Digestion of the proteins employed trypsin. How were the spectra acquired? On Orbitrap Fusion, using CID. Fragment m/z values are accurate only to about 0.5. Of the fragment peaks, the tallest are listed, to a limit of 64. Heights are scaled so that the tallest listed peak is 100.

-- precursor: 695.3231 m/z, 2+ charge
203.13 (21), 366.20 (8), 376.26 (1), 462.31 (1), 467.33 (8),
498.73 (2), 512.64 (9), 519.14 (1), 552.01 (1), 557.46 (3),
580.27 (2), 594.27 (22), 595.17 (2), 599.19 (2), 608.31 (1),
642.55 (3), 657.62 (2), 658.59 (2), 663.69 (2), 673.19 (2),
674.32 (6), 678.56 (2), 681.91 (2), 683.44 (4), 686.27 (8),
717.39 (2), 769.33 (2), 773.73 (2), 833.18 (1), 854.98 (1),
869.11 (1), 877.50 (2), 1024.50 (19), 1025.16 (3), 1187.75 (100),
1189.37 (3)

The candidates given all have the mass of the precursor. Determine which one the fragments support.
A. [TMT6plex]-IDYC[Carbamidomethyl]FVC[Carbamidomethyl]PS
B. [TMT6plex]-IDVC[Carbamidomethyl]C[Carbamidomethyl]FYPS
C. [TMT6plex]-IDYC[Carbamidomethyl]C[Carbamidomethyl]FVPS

[TMT6plex]-IDVC[Carbamidomethyl]C[Carbamidomethyl]FYPS (B). Match counts for b and y ions: 4 for A, 9 for B and 3 for C.

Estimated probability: 99%
What each peak is:
  203.13 y2
  366.20 y3
  557.46 b3
  717.39 b4
  877.50 b5
  1024.50 b6
  1187.75 b7
  686.27 p-H2O^2+